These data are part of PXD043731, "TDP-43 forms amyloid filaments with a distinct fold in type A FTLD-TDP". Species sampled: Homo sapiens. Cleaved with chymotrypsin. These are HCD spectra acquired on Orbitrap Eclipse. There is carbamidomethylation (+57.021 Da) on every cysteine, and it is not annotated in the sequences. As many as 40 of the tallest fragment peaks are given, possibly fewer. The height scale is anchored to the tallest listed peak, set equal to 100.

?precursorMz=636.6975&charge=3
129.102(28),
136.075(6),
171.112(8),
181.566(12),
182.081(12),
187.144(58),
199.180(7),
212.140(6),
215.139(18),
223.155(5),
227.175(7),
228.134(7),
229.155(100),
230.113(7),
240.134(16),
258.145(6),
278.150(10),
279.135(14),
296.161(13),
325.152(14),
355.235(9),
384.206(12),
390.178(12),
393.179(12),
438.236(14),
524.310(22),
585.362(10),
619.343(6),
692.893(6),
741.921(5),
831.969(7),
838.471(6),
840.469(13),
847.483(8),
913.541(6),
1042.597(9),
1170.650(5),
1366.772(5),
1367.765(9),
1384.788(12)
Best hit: TIEKIKAEQSKQPPTPL
Certainty: 90%
Close rivals: -
Modified residues: none; Precursor error: -1.1 ppm; Bond coverage: 5 of 16; Species: Homo sapiens; Observed mass: 1907.071 Da; Peptide ends: one end was not made by the enzyme; Order not fixed by the main ion series: T1-I2, E3-I5, K6-E8, Q9-Q12, P13-T15, P16-L17
Labelled peaks: y2 = 229.155 | a2 = 187.144 | y5 = 524.310 | b2 = 215.139 | internal EK-H2O = 240.134 | internal PPT = 296.161 | b15++ = 840.469 | b12 = 1384.788 | internal PPT-H2O = 278.150 | b5 = 585.362 | b12-NH3 = 1367.765 | y15++ = 847.483 | b15-NH3++ = 831.969 | y15-H2O++ = 838.471 | b12++ = 692.893 | internal EK = 258.145 | b8 = 913.541 | b12-H2O = 1366.772